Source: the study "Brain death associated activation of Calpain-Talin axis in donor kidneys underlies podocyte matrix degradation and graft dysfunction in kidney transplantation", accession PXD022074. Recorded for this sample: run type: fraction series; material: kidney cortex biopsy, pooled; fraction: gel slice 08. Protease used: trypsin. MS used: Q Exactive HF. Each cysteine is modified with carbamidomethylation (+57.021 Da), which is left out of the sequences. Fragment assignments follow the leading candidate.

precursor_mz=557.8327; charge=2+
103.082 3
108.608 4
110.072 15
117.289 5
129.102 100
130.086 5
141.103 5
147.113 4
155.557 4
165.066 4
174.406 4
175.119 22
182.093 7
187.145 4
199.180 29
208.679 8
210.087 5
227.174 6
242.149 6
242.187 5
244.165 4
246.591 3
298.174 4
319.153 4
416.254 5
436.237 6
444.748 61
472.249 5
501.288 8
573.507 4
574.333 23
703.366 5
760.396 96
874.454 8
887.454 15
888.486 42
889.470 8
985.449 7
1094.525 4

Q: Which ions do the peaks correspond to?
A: {"y1 +R": 175.119, "y3 +LQ": 416.254, "y5 +SA": 574.333, "y6 +E": 703.366, "y7 +G": 760.396, "y8 +K": 888.486, "y8^2": 444.748, "y9^2 +L": 501.288, "b2 +LL": 227.174, "y8-17^2": 436.237, "a2": 199.180, "int LQ": 242.149, "int LK": 242.187}

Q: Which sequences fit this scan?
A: LLKGESALQR
ID confidence: 0.99